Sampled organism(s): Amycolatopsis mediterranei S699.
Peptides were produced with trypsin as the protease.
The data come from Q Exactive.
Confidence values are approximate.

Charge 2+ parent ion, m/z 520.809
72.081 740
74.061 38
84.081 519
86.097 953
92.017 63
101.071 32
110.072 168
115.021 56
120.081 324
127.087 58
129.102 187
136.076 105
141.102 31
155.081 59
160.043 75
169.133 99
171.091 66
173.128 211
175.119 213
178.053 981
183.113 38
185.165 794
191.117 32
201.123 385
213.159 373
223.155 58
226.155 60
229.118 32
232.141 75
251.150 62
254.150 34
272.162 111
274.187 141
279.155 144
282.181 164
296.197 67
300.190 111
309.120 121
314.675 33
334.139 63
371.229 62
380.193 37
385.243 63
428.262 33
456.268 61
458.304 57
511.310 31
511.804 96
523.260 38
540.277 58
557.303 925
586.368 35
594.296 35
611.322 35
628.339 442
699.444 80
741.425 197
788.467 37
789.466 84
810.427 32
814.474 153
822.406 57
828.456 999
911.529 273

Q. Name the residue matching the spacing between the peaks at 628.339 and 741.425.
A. Peak-to-peak difference 113.086; matches leucine or isoleucine (L/I), residue mass 113.084.

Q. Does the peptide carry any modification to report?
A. No.

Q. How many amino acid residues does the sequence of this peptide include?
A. Length: 10 residues.

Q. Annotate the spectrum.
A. 175.119 y1 +R, 274.187 y2 +V, 557.303 y5 +PGE, 279.155 y5(2+), 628.339 y6 +A, 314.675 y6(2+), 741.425 y7 +L, 828.456 y8 +S, 213.159 b2 +VL, 300.190 b3 +S, 540.277 y5-NH3, 282.181 b3-H2O, 185.165 a2, 511.804 prec-H2O(2+), 127.087 int PG-CO, 155.081 int PG, 173.128 int LS-CO, 183.113 int LS-H2O, 201.123 int LS, 229.118 int EV, 254.150 int SLA-H2O, 272.162 int SLA, 385.243 int LSLA, 72.081 immonium V, 86.097 immonium L/I

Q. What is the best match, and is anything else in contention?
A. {"VLSLAPGEVR": "99%"}

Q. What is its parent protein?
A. 5-deoxy-glucuronate isomerase (RAM_09550, A0A9R0NTK6), residues 34 to 43.

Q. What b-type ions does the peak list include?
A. b2 and b3.

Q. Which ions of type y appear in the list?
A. y1, y2, y5, y6, y7 and y8.